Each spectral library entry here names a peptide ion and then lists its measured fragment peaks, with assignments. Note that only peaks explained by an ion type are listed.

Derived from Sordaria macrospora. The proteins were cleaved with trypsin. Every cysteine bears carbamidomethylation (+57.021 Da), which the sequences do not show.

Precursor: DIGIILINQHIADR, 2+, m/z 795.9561
BEGIN PEAKS
175.119 -> 19 y1
199.180 -> 5 int II-28
201.123 -> 27 a2
227.175 -> 6 int II
229.118 -> 25 b2
284.197 -> 15 int IGI
286.139 -> 84 b3
290.146 -> 4 y2
361.183 -> 18 y3
371.228 -> 29 a4
397.283 -> 8 int IGII
399.224 -> 54 b4
474.268 -> 8 y4
483.759 -> 3 y8^2
484.311 -> 6 a5
494.297 -> 2 b5-18
512.307 -> 29 b5
540.302 -> 7 y9^2
596.846 -> 10 y10^2
611.326 -> 18 y5
625.392 -> 13 b6
653.382 -> 2 y11^2
681.895 -> 10 y12^2
739.377 -> 16 y6
836.399 -> 8 y7-17
853.428 -> 68 y7
966.512 -> 79 y8
1079.597 -> 100 y9
1117.634 -> 2 b10
1175.646 -> 5 y10-17
1192.677 -> 99 y10
1305.755 -> 6 y11
1362.787 -> 20 y12
END PEAKS
Match confidence: near certain

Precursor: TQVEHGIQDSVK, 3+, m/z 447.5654
BEGIN PEAKS
101.070 -> 18 imm. Q
110.071 -> 46 imm. H
129.102 -> 35 y1-18
130.086 -> 36 y1-17
147.113 -> 59 y1
201.123 -> 16 int VE-28
229.119 -> 6 int VE
230.114 -> 48 b2
244.093 -> 7 int QD
246.182 -> 9 y2
249.097 -> 10 int EH-18
267.107 -> 12 int EH
333.213 -> 37 y3
348.167 -> 6 int VEH-18
366.178 -> 17 int VEH
423.199 -> 26 int VEHG
442.235 -> 90 y8^2
497.749 -> 22 y9-18^2
506.758 -> 15 y9^2
556.290 -> 46 y10^2
558.288 -> 7 y5-18
559.271 -> 19 y5-17
576.298 -> 35 y5
611.314 -> 17 y11-18^2
611.808 -> 54 y11-17^2
620.317 -> 12 y11^2
652.307 -> 4 b6
689.383 -> 15 y6
746.406 -> 100 y7
883.461 -> 36 y8
1012.505 -> 9 y9
END PEAKS
Match confidence: near certain

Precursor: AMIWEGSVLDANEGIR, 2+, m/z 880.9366
BEGIN PEAKS
159.091 -> 15 imm. W
175.090 -> 9 a2
175.118 -> 4 y1
203.085 -> 26 b2
272.175 -> 5 int IW-28
288.134 -> 3 int WE-28
300.171 -> 9 int IW
316.129 -> 7 int WE
316.170 -> 13 b3
345.225 -> 9 y3
373.148 -> 3 int WEG
429.213 -> 3 int IWE
502.248 -> 9 b4
588.309 -> 6 y5
603.297 -> 2 a5
631.290 -> 6 b5
659.347 -> 30 y6
723.355 -> 1 y13^2
757.333 -> 3 b7-18
774.374 -> 29 y7
856.405 -> 2 b8-18
887.457 -> 57 y8
986.526 -> 20 y9
1073.557 -> 20 y10
1112.572 -> 5 y11-18
1113.560 -> 2 y11-17
1130.579 -> 100 y11
1241.609 -> 13 y12-18
1259.627 -> 57 y12
1427.693 -> 2 y13-18
1445.699 -> 34 y13
1558.780 -> 4 y14
END PEAKS
Match confidence: near certain

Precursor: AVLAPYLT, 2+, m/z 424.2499
BEGIN PEAKS
70.065 -> 11 imm. P
72.081 -> 25 imm. V
74.061 -> 23 imm. T
86.097 -> 100 imm. L/I
102.055 -> 16 y1-18
120.065 -> 91 y1
136.075 -> 15 imm. Y
143.118 -> 76 a2
157.133 -> 2 int LA-28
169.097 -> 5 int AP
171.113 -> 35 b2
185.128 -> 2 int LA
215.139 -> 8 y2-18
233.128 -> 27 int PY-28
233.149 -> 7 y2
249.158 -> 1 int YL-28
261.123 -> 51 int PY
277.154 -> 2 int YL
282.179 -> 3 int LAP
284.196 -> 31 b3
327.237 -> 2 a4
332.161 -> 15 int APY
355.234 -> 17 b4
374.207 -> 28 int PYL
378.206 -> 1 y3-18
381.248 -> 1 int VLAP
445.242 -> 15 int LAPY
452.285 -> 8 b5
475.254 -> 11 y4-18
493.260 -> 7 y4
546.286 -> 2 y5-18
615.353 -> 3 b6
END PEAKS
Match confidence: near certain